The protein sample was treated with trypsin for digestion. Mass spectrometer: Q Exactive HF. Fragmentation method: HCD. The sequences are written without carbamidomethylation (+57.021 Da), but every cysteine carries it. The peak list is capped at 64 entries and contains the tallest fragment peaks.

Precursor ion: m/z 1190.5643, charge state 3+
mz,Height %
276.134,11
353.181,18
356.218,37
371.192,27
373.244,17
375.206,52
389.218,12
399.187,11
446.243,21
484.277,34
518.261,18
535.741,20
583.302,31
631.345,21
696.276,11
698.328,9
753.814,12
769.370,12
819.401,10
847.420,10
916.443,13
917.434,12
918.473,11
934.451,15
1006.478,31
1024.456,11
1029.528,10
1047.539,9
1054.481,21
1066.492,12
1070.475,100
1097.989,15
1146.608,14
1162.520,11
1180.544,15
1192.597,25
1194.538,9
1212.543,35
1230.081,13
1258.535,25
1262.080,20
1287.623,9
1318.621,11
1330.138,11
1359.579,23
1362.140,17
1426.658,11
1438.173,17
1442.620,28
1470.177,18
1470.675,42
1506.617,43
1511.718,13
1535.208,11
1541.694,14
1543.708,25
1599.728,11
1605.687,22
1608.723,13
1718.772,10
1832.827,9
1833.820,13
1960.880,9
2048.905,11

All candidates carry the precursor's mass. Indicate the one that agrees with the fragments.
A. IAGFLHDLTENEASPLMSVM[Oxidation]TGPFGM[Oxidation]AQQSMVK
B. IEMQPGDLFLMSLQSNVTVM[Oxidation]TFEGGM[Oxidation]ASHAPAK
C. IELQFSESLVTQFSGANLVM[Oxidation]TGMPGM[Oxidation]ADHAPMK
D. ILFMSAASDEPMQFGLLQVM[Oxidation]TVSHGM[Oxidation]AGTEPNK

The answer is C. In terms of matched b and y ions, the counts are 1 for A, 0 for B, 31 for C and 2 for D.

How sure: 0.95
Matched peaks:
QF internal	276.134
ELQ-18 internal	353.181
b3	356.218
ELQ internal	371.192
y3	375.206
LQF internal	389.218
y4	446.243
b4	484.277
ELQF internal	518.261
y10^2+	535.741
y5	583.302
b5	631.345
y6	698.328
y14^2+	753.814
y7	769.370
b7	847.420
b8-18	916.443
b8	934.451
y10-64	1006.478
y20^2+	1024.456
b9-18	1029.528
b9	1047.539
y10	1070.475
y21^2+	1097.989
b10	1146.608
y23-64^2+	1180.544
y12-64	1194.538
y23^2+	1212.543
y24-64^2+	1230.081
y12	1258.535
y24^2+	1262.080
y25^2+	1318.621
y26-64^2+	1330.138
y13	1359.579
y26^2+	1362.140
y27^2+	1426.658
y28-64^2+	1438.173
y14-64	1442.620
y28^2+	1470.177
y28^2+ isotope	1470.675
y14	1506.617
y29-64^2+	1511.718
y29-17^2+	1535.208
y15-64	1541.694
y29^2+	1543.708
y15	1605.687
y16	1718.772
y17	1832.827
y17 isotope	1833.820
y19	1960.880